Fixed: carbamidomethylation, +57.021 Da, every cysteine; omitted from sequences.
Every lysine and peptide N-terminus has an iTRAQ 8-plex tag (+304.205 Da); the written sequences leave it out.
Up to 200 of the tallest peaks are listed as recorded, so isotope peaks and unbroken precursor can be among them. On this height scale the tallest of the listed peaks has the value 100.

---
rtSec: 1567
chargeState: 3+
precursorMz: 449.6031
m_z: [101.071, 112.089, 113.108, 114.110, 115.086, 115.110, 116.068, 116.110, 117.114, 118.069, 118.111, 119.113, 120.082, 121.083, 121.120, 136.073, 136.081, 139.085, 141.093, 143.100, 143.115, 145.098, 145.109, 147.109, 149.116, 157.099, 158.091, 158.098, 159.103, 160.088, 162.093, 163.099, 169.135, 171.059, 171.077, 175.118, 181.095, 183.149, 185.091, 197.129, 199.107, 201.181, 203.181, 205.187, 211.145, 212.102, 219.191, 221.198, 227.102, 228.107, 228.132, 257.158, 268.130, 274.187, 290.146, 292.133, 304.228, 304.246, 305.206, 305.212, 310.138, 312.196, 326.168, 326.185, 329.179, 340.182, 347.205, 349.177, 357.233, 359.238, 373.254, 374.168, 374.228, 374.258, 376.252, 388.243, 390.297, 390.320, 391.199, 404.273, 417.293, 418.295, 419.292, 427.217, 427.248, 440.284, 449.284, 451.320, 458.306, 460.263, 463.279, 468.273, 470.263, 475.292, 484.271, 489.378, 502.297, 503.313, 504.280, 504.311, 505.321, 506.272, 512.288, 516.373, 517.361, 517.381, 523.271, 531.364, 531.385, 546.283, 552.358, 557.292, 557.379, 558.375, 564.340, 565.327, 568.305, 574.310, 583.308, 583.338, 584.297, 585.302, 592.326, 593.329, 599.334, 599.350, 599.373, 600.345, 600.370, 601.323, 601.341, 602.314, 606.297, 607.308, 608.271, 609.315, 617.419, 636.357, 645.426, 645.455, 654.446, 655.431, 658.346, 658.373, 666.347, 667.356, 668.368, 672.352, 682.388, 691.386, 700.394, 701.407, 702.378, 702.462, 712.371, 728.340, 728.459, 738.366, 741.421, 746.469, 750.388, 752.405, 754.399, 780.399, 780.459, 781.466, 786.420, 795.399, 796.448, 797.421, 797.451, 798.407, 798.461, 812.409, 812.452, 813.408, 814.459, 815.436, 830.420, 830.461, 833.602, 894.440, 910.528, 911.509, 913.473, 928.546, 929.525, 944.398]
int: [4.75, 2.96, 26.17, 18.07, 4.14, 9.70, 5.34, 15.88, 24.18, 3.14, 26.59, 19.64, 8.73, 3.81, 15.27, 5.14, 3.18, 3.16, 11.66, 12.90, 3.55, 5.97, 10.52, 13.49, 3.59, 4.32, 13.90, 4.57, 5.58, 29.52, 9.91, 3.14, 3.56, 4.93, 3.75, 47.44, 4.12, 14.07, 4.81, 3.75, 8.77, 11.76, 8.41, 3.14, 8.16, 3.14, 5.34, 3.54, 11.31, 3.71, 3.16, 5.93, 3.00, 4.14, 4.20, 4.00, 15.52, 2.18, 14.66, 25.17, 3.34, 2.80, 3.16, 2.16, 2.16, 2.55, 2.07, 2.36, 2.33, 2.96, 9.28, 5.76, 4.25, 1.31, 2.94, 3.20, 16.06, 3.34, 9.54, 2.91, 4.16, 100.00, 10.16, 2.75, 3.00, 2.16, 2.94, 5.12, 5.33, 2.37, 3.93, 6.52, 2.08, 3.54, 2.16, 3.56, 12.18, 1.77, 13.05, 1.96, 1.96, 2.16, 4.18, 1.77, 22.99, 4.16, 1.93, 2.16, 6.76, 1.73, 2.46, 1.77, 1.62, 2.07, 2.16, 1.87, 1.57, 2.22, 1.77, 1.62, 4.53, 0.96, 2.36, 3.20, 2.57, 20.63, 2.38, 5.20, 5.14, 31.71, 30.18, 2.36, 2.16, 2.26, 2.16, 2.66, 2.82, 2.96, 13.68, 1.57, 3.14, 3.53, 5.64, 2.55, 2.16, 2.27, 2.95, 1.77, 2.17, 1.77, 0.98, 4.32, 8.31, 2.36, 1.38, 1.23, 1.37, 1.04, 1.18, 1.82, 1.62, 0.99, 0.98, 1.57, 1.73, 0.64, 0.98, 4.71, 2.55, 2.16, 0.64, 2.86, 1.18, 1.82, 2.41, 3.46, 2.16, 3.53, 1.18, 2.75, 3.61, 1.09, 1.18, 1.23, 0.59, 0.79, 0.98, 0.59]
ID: LVQTPLTDR
Confidence: confident
Other candidates: nothing close
Modifications: only the fixed ones; Formula: C52[13C]7H103N16[15N]O18; Explained intensity: 43%; Bond coverage: 8 of 8; Source protein: Cytoplasmic dynein 1 heavy chain 1 (Dync1h1, Q9JHU4); Order not fixed by the main ion series: none
Annotated peaks: {"418.295": "b1", "175.118": "y1", "601.323": "y5", "118.111": "reporter ion", "113.108": "reporter ion", "305.212": "tag ion", "117.114": "reporter ion", "517.361": "b2", "119.113": "reporter ion", "114.110": "reporter ion", "390.297": "a1", "116.110": "reporter ion", "121.120": "reporter ion", "158.091": "y1-NH3", "645.426": "b3", "504.280": "y4", "115.110": "reporter ion", "391.199": "y3", "702.378": "y6", "374.168": "y3-NH3", "101.071": "immonium Q", "584.297": "y5-NH3", "290.146": "y2", "489.378": "a2", "813.408": "y7-NH3", "617.419": "a3", "427.217": "internal PLTD", "329.179": "internal VQT", "746.469": "b4", "583.308": "y5-H2O", "728.459": "b4-H2O", "911.509": "y8-H2O", "830.420": "y7", "585.302": "y5-NH3 13C"}
Probable second peptide in the scan: IINTPEVVR, 3+, precursor 448.94. Ions: y2 274.187, y3 373.254, y4 502.297, y5 599.350, y6 700.394

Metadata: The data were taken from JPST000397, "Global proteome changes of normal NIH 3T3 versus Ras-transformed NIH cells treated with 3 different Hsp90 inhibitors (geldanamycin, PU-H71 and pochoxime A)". The sample was prepared from Mus musculus. Experimental condition: material: cultured fibroblast cells; time: 24 h treatment; medium: DMEM with 10% fetal bovine serum; mixed in run: normal NIH-3T3 and Ras-transformed NIH-3T3 cells treated with vehicle (DMSO), geldanamycin, PU-H71 or pochoxime A. The sample was digested using trypsin. Measured on TripleTOF 5600.